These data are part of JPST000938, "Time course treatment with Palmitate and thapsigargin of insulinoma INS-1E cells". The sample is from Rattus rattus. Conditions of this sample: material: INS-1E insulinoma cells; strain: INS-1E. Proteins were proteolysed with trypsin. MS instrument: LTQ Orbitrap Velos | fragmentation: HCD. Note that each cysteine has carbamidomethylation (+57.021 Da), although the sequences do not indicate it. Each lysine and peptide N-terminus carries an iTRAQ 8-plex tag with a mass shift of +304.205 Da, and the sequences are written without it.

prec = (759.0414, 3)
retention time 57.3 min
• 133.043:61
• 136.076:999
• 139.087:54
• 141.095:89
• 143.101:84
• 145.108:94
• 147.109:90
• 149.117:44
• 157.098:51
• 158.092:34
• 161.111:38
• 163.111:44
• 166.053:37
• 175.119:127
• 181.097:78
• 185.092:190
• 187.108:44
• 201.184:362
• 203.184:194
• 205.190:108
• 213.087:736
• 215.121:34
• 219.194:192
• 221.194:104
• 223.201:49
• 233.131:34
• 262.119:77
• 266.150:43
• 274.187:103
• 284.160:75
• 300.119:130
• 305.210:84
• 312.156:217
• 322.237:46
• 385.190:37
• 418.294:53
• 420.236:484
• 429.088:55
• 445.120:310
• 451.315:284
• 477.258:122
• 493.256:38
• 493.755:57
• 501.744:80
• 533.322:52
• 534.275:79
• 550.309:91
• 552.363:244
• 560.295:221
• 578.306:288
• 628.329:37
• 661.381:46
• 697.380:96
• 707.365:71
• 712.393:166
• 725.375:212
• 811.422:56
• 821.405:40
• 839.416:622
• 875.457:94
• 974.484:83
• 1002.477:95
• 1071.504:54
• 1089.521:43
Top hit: DGTFNYSPDVYCTK
Confidence: 99%
Close rivals: none close
PTMs: only the fixed ones
Formula: C87[13C]14H151N23[15N]2O32S
Explained intensity: 66%
Cleavages seen: 10 of 13
Protein match: Unk zinc finger (Unk, D3ZV40)
Precursor neutral mass: 2274.102 Da
Peak annotations: [(451.32, "y1"), (552.36, "y2"), (712.39, "y3"), (875.46, "y4"), (420.24, "b1"), (477.26, "b2"), (578.31, "b3"), (725.38, "b4"), (839.42, "b5"), (1002.48, "b6"), (560.30, "b3-H2O"), (707.37, "b4-H2O"), (821.41, "b5-H2O"), (1071.50, "b7-H2O"), (550.31, "a3"), (697.38, "a4"), (811.42, "a5"), (974.48, "a6"), (157.10, "int. SP-CO"), (185.09, "int. SP"), (213.09, "int. PD"), (262.12, "int. FN"), (300.12, "int. SPD"), (312.16, "int. PDV"), (133.04, "imm C(cam)"), (136.08, "imm Y"), (305.21, "cleaved tag")]